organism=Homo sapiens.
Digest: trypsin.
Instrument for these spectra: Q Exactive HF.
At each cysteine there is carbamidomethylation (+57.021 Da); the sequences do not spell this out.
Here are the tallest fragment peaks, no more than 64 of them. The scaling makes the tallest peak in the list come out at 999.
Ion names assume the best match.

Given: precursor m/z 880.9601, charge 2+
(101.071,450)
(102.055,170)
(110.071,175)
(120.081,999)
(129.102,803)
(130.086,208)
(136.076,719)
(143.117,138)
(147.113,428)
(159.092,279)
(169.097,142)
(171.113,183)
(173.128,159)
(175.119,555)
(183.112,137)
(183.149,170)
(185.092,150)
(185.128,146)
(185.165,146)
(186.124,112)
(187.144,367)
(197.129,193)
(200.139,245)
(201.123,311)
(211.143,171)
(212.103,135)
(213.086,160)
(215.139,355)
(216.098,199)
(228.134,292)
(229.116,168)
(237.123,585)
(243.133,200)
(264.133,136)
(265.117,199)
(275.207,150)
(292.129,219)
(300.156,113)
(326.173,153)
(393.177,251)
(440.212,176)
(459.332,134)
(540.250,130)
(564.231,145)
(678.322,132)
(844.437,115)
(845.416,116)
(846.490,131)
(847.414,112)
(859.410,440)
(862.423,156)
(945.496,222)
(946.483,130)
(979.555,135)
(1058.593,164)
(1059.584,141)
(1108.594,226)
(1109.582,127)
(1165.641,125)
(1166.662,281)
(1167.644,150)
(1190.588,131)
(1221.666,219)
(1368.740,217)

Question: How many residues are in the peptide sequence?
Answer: A total of 14 residues.

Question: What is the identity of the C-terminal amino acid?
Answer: Lysine, written K.

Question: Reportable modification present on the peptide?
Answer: Yes, the peptide has deamidation on Q6.

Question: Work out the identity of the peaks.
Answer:
m/z 147.113: y1 +K
m/z 275.207: y2 +K
m/z 459.332: y4 +AI
m/z 979.555: y8
m/z 1108.594: y9 +Q[Deamidated]
m/z 1221.666: y10 +L
m/z 1368.740: y11 +F
m/z 265.117: b2 +TY
m/z 393.177: b3 +Q
m/z 540.250: b4 +F
m/z 129.102: y1-H2O
m/z 130.086: y1-NH3
m/z 237.123: a2
m/z 300.156: int. LDA
m/z 101.071: Q immonium
m/z 102.055: E immonium
m/z 120.081: F immonium
m/z 136.076: Y immonium

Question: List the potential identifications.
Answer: TYQFLQ[Deamidated]EYLDAIKK (0.99)

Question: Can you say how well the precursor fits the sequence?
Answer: The calculated m/z comes out at 880.9589, for an error of +1.4 ppm.

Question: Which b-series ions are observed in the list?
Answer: b2, b3 and b4.

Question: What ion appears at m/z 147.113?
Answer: Peak at m/z 147.113, assigned y1: the last residue (K), charge 1+.

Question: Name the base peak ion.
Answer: Identity of m/z 120.081: F immonium - the immonium ion of phenylalanine.